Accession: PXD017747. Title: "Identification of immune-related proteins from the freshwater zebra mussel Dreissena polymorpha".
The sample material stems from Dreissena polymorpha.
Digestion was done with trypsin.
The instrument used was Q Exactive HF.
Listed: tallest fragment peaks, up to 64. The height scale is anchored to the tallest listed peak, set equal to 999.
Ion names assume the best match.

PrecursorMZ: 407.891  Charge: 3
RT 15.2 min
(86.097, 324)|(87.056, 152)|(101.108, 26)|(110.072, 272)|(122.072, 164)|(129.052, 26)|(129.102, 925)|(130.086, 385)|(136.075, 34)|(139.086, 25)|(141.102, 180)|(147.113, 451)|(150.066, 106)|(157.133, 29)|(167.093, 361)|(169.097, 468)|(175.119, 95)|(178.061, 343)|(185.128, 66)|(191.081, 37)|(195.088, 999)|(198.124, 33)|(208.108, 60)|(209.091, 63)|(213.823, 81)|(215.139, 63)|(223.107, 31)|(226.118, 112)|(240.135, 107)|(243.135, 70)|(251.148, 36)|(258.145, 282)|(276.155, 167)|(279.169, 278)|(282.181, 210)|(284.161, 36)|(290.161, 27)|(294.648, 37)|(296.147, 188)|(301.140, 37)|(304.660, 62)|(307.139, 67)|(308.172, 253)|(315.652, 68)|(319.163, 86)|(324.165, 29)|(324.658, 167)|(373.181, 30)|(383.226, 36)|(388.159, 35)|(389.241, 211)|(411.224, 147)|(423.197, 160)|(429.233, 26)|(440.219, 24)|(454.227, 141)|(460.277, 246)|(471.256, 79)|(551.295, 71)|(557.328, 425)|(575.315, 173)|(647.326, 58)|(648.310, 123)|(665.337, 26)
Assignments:
147.113,y1 +K
276.155,y2 +E
389.241,y3 +L
460.277,y4 +A
557.328,y5 +P
279.169,y5^2
195.088,b2 +GH
308.172,b3 +L
423.197,b4 +D
551.295,b5 +K
665.337,b6 +N
129.102,y1-H2O
130.086,y1-NH3
258.145,y2-H2O
290.161,b3-H2O
647.326,b6-H2O
648.310,b6-NH3
324.165,b6-H2O^2
324.658,b6-NH3^2
167.093,a2
141.102,int. PA-CO
157.133,int. AL-CO
169.097,int. PA
185.128,int. AL
215.139,int. LE-CO
243.135,int. LE
251.148,int. HL
282.181,int. PAL
411.224,int. PALE
471.256,int. LDKN
86.097,imm. L/I
87.056,imm. N
101.108,imm. K
110.072,imm. H
Sequence: GHLDKNPALEK 99%
Molecular formula: C53H88N16O17
Explained intensity: 77%
Protein match: Large ribosomal subunit protein uL10 (DPMN_072991, A0A9D4HD77)
Location: 67-77
Taxon: Dreissena polymorpha
Observed mass: 1220.651 Da